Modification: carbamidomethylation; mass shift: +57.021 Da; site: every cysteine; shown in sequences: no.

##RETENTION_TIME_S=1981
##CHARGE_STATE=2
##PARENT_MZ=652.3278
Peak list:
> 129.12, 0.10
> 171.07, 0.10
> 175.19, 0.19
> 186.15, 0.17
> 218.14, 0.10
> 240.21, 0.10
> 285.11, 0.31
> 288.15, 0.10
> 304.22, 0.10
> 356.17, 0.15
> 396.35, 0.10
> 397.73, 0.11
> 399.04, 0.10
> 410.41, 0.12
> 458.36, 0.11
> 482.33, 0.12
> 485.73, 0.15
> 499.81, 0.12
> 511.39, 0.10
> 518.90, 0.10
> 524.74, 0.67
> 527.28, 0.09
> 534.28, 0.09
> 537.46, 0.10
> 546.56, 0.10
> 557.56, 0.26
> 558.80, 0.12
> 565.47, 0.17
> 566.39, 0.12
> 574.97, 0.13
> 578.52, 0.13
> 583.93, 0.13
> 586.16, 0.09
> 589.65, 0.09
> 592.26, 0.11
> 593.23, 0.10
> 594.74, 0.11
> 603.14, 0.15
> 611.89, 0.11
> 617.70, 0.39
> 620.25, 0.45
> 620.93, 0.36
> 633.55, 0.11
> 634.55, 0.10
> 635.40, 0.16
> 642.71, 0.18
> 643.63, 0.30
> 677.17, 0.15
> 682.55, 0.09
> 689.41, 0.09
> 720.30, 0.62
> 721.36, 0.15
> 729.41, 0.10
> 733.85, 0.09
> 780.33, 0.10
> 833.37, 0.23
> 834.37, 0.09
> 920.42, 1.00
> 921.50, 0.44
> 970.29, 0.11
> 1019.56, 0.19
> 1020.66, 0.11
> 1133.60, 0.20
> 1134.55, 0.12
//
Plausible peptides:
* VANVSIGETEER: confident
Formula: C53H90N16O22
Matched intensity: 39%
Cleavages seen: 8 of 11
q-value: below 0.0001
Peak annotations: b(2) (171.07) | y(1) (175.19) | b(3) (285.11) | y(2) (304.22) | a(4) (356.17) | y(4) (534.28) | prec-H2O(2+) (643.63) | y(6) (720.30) | y(6) iso1 (721.36) | y(7) (833.37) | y(7) iso1 (834.37) | y(8) (920.42) | y(8) iso1 (921.50) | y(9) (1019.56) | y(9) iso1 (1020.66) | y(10) (1133.60) | y(10) iso1 (1134.55)

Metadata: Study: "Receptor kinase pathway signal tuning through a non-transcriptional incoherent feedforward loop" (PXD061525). Biological source: Arabidopsis thaliana. Recorded for this sample: treatment: CLE45 peptide; material: roots; dose: 20 nM; time: 3 h treatment; extract: anti-GFP immunoprecipitate, gel lane 15-250 kDa. The protein sample was treated with trypsin for digestion. Instrument = Orbitrap Fusion. Fragments were measured at unit resolution, so match them within 0.5 m/z.